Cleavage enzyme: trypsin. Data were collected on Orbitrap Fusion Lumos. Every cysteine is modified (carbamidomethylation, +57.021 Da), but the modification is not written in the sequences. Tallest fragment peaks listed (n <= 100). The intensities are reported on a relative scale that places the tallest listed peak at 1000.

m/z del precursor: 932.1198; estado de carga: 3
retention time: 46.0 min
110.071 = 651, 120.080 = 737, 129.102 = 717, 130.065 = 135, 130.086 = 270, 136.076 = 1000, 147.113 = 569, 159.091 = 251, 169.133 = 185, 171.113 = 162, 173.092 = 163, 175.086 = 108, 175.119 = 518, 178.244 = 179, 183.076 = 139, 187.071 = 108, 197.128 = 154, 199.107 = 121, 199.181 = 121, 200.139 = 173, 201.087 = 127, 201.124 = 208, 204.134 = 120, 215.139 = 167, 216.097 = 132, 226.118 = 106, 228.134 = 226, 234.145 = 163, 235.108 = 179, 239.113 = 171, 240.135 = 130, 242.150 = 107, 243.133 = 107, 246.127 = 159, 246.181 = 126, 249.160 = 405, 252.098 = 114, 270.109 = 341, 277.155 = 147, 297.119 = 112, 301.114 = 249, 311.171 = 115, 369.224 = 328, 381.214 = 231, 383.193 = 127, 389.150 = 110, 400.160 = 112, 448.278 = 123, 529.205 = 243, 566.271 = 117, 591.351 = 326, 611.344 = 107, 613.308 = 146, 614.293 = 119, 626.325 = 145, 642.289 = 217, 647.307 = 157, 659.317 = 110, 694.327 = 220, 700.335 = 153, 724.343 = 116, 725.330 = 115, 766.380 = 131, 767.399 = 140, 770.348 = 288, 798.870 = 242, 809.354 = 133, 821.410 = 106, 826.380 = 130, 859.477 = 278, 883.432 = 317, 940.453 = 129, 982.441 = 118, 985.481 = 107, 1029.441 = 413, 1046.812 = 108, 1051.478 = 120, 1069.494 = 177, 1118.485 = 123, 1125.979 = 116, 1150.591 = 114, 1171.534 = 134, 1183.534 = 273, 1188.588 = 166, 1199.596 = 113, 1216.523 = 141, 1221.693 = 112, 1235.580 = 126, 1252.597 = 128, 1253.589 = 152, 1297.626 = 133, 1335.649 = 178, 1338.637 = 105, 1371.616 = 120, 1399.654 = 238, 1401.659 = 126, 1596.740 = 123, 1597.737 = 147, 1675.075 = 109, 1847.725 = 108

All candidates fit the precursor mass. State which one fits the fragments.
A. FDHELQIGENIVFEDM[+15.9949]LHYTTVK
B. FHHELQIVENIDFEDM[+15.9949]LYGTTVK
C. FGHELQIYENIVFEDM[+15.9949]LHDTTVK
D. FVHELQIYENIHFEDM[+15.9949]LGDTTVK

Answer: A
Matched ions (b and y): 15 for A, 3 for B, 4 for C and 4 for D.

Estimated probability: 99%
Fragment annotation: imm. H at 110.07 | imm. F at 120.08 | y1-H2O at 129.10 | y1-NH3 at 130.09 | imm. Y at 136.08 | y1 at 147.11 | a2 at 235.11 | y2 at 246.18 | internal GEN at 301.11 | b3 at 400.16 | y4 at 448.28 | b4 at 529.21 | y5 at 611.34 | a5 at 614.29 | b5 at 642.29 | y11++ at 700.34 | b6 at 770.35 | b7 at 883.43 | b8 at 940.45 | b9-H2O at 1051.48 | b9 at 1069.49 | b10 at 1183.53 | y10-CH4SO at 1188.59 | y10 at 1252.60 | y11 at 1399.65